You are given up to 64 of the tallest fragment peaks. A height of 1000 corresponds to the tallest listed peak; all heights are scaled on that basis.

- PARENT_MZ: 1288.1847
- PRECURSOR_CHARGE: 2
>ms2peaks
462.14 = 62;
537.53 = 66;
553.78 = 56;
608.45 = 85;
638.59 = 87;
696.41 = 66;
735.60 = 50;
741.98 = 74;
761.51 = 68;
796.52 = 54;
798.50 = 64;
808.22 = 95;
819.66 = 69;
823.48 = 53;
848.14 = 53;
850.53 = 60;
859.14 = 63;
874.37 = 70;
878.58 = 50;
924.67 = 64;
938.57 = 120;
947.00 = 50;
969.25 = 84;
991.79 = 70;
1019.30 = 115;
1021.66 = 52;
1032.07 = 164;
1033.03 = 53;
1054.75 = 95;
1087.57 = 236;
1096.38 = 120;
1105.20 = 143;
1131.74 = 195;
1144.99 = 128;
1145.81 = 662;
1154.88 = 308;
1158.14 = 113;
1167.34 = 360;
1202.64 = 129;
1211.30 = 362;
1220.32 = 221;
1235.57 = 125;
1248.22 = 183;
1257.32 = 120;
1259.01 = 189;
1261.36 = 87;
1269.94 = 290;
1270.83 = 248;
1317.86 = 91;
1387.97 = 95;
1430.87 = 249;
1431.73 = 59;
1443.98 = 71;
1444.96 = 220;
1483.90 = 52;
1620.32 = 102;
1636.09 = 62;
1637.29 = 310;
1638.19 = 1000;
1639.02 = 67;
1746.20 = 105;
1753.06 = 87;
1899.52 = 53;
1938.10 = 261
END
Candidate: IEAAQYFDGK(+8.01)GEIPR(+10.01)EDVATVLK(+8.01) (confidence 0.99)
Mods: a heavy SILAC label on K10, a heavy SILAC label on R15 and a heavy SILAC label on K23
Formula: C96[13C]18H181N21[15N]8O37
Calculated monoisotopic mass: 2574.3540 Da
Precursor error: +0.3 ppm
Matched intensity: 57%
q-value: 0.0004
Source protein: Uncharacterized protein (NWMN_2048, A0A0H3KI18)
Species: Staphylococcus aureus
Observed mass: 2574.355 Da
Fragment assignments: 638.59 -> y6, 735.60 -> y7-H2O, 819.66 -> y15++, 823.48 -> b7, 938.57 -> b8, 1019.30 -> b18++, 1032.07 -> y18++, 1054.75 -> b19++, 1096.38 -> y19++ or b20-H2O++, 1105.20 -> b20++, 1131.74 -> b10, 1145.81 -> y10, 1154.88 -> b21++, 1167.34 -> y21++, 1211.30 -> b22++, 1259.01 -> y11, 1317.86 -> b12, 1387.97 -> y12, 1430.87 -> b13, 1431.73 -> b13 M+1, 1444.96 -> y13, 1638.19 -> y15, 1639.02 -> y15 M+1, 1753.06 -> y16, 1938.10 -> b17

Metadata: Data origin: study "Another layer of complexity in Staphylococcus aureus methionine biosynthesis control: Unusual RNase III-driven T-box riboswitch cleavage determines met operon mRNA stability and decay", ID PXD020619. The biological material was derived from Staphylococcus aureus subsp. aureus str. Newman. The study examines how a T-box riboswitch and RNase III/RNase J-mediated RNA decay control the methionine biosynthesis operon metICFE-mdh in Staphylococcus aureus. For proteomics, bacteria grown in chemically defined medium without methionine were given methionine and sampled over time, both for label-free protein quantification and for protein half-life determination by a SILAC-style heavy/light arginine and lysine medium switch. Sample conditions: strain: Newman; material: cells; medium: chemically defined medium without methionine; treatment: methionine addition after methionine deprivation; dose: 10 mM methionine. For digestion, trypsin was used. Fragments were measured at unit resolution, so match them within 0.5 m/z.